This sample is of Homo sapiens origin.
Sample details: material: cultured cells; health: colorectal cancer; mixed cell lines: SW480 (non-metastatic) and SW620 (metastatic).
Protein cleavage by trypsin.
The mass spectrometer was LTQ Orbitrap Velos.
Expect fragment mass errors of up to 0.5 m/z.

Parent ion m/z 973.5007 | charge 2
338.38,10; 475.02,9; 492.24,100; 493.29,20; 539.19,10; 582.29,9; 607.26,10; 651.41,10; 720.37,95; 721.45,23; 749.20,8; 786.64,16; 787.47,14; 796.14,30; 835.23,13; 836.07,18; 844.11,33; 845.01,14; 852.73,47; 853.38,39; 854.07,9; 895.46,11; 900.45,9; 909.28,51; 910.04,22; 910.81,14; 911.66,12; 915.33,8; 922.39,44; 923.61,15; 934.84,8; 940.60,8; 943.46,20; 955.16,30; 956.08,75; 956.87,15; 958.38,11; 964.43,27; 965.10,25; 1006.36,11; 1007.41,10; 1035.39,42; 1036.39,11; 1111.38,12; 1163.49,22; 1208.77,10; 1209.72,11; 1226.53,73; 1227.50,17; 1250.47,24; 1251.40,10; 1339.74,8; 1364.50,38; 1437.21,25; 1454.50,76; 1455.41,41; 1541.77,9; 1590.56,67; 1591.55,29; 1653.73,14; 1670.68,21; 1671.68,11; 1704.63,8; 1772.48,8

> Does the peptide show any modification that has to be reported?
No, there is none to report.

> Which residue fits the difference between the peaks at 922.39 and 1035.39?
It works out to 113.00, which fits leucine or isoleucine (L/I) (residue mass 113.08).

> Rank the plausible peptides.
KINPENSKLSDLDSETR (prob. 0.99)

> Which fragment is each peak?
y4	492.24
y6	720.37
b13	1454.50
b11	1226.53
y14	1590.56
y16²⁺	909.28
y15²⁺	852.73
y8	922.39
y9	1035.39
b13 iso1	1455.41
y12	1364.50
y14²⁺	796.14
y14 iso1	1591.55
precursor-H2O²⁺	964.43
y11	1250.47
y6 iso1	721.45
y10	1163.49
b15	1670.68
y4 iso1	493.29
b11 iso1	1227.50
b15-NH3	1653.73
y7	835.23
b10	1111.38
b9-H2O	1006.36
b15 iso1	1671.68
y9 iso1	1036.39
y5	607.26
y11 iso1	1251.40
y4-NH3	475.02
b5	582.29
b14	1541.77
y15	1704.63
b12	1339.74

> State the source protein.
Nuclear migration protein nudC (NUDC, Q9Y266), residues 268 to 284.

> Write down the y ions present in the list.
y4, y5, y6, y7, y8, y9, y10, y11, y12, y14, y15 and y16.

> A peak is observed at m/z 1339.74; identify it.
m/z 1339.74, ion b12, the first 12 residues (KINPENSKLSDL), charge 1+.

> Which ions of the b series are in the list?
b5, b10, b11, b12, b13, b14 and b15.